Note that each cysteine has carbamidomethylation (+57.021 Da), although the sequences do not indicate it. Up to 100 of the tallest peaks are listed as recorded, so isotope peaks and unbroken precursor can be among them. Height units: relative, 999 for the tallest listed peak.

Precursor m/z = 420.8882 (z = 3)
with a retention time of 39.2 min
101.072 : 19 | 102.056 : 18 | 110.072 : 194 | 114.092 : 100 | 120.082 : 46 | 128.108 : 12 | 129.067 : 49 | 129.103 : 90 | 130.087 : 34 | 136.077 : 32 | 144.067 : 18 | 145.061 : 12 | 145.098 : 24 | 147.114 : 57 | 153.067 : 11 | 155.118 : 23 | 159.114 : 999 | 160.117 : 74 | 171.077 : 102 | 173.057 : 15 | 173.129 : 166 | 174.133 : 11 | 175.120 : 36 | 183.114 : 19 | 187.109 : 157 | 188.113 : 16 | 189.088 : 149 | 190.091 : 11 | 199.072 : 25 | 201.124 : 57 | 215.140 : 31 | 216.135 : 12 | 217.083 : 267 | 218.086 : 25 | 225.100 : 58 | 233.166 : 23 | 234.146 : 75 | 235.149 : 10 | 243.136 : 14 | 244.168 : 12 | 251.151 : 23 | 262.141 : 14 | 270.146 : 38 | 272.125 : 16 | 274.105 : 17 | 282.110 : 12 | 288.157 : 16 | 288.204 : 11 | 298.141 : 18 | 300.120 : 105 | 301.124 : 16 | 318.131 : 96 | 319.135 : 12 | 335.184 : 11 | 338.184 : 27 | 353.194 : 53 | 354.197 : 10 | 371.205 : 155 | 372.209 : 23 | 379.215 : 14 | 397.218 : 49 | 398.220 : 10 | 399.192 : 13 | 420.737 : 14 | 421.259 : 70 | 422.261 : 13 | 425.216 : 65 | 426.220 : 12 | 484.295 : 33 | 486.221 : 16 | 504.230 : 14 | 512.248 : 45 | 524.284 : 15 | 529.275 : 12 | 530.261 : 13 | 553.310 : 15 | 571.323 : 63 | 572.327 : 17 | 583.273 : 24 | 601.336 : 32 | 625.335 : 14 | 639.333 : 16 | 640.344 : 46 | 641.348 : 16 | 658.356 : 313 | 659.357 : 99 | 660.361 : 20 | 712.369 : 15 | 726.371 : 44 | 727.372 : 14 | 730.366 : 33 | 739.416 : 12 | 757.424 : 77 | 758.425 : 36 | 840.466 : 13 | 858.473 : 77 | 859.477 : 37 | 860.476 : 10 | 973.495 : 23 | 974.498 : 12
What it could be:
  SVTDTVSSLHSK [firm, 99%]
PTMs: none
Molecular formula: C52H89N15O21
Mass error: +5.6 ppm
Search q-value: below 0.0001
Taxon: Candida albicans
Peak assignments:
159.114 a2
658.356 y6
217.083 internal TD
110.072 H immonium
173.129 internal VT-28
187.109 b2
371.205 y3
189.088 internal TD-28
300.120 internal TDT-18
659.357 y6 M+1
318.131 internal TDT
129.103 y1-18
757.424 y7
858.473 y8
234.146 y2
160.117 a2 M+1
425.216 internal SSLH
571.323 y5
225.100 internal HS
201.124 internal VT
147.114 y1
353.194 y3-18
640.344 y6-18
270.146 b3-18
859.477 y8 M+1
758.425 y7 M+1
130.087 y1-17
484.295 y4
338.184 internal SLH
199.072 internal TD-18
218.086 internal TD M+1
372.209 y3 M+1
973.495 y9
251.151 internal LH
660.361 y6 M+2
183.114 internal VT-18
572.327 y5 M+1
486.221 b5-18
301.124 internal TDT-18 M+1
288.157 b3
641.348 y6-18 M+1
188.113 b2 M+1
553.310 y5-18
504.230 b5
379.215 y7^2+
840.466 y8-18
216.135 y2-18
319.135 internal TDT M+1
739.416 y7-18
974.498 y9 M+1
426.220 internal SSLH M+1
190.091 internal TD-28 M+1
174.133 internal VT-28 M+1
235.149 y2 M+1
354.197 y3-18 M+1
860.476 y8 M+2

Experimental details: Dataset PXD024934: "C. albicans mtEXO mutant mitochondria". The specimen is from Candida albicans. Sample details: material: isolated mitochondria; extract: FASP trypsin digest. Proteins were cut into peptides with trypsin. Spectra were recorded on LTQ Orbitrap Elite using HCD fragmentation.